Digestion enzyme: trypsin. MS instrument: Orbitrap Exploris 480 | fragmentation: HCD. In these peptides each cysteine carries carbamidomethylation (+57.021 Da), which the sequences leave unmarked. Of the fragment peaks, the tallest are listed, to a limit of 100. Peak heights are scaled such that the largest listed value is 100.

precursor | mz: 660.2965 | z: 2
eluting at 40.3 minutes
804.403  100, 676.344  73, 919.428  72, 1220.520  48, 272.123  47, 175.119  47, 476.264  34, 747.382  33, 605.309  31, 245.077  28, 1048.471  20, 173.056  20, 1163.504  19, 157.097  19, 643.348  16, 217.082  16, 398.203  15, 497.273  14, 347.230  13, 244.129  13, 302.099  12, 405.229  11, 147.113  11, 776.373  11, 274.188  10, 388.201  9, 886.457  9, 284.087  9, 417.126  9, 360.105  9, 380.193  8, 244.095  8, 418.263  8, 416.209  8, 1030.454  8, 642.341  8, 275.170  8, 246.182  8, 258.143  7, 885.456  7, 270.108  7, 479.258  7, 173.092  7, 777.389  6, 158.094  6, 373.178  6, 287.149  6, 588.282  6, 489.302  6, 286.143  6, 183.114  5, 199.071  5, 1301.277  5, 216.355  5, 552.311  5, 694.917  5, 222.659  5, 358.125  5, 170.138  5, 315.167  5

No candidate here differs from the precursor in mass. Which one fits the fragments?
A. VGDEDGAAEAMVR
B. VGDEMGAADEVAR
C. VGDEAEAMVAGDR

Answer: A (VGDEDGAAEAMVR). Matched b and y ion counts: 14 for A, 7 for B and 8 for C.

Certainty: almost certain
Fragment assignments: 157.097: b2+; 158.094: y1-NH3+; 173.056: internal-GD; 175.119: y1+; 217.082: internal-DE-CO; 244.095: internal-DGA; 244.129: a3+; 245.077: internal-DE; 272.123: b3+; 274.188: y2+; 284.087: internal-GDE-H2O; 302.099: internal-GDE; 360.105: internal-DED; 388.201: y3-NH3+; 405.229: y3+; 417.126: internal-GDED; 476.264: y4+; 588.282: y5-NH3+; 605.309: y5+; 676.344: y6+; 747.382: y7+; 804.403: y8+; 919.428: y9+; 1030.454: y10-H2O+; 1048.471: y10+; 1163.504: y11+; 1220.520: y12+